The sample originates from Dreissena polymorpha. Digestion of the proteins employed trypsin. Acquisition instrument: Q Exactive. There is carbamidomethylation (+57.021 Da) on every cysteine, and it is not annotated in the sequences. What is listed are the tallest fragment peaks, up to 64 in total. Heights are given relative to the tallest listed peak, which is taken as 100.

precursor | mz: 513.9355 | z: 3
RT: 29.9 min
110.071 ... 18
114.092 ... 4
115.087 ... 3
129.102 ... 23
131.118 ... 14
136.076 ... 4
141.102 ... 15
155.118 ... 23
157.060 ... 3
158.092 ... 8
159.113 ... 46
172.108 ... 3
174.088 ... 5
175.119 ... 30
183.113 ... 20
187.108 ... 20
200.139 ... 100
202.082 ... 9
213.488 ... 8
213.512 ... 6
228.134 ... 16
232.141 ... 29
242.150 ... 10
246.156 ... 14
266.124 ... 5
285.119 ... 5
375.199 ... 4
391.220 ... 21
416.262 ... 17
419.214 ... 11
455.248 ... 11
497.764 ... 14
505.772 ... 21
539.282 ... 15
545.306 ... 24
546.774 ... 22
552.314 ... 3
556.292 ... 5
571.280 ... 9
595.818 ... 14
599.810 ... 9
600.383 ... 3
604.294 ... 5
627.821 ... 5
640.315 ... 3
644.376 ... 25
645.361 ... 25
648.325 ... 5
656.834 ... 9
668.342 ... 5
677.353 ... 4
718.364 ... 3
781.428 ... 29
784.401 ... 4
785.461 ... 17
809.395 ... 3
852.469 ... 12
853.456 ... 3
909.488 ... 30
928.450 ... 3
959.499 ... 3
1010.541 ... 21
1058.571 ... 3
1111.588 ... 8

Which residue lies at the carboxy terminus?
Arginine (R)

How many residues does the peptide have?
A total of 14 residues.

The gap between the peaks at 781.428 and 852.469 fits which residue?
gap=71.041; residue=alanine (A); residue mass=71.037

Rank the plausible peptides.
#1 NINSTTGAHVELQR | almost certain

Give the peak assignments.
175.119 -> y1, 416.262 -> y3, 545.306 -> y4, 644.376 -> y5, 781.428 -> y6, 391.220 -> y6(2+), 852.469 -> y7, 909.488 -> y8, 455.248 -> y8(2+), 1010.541 -> y9, 505.772 -> y9(2+), 1111.588 -> y10, 556.292 -> y10(2+), 599.810 -> y11(2+), 656.834 -> y12(2+), 228.134 -> b2, 158.092 -> y1-17, 648.325 -> y12-17(2+), 200.139 -> a2, 174.088 -> int(NS-28), 202.082 -> int(NS), 242.150 -> int(LQ), 266.124 -> int(GAH), 110.071 -> Imm-H

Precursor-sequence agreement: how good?
With a calculated m/z of 513.9340, the error comes to +3.0 ppm.

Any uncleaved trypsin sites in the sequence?
No, none.

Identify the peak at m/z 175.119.
m/z 175.119 is assigned as y1, that is, the last residue (R), charge 1+.

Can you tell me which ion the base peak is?
The peak at m/z 200.139 belongs to a2, i.e. the first 2 residues (NI), charge 1+, minus CO.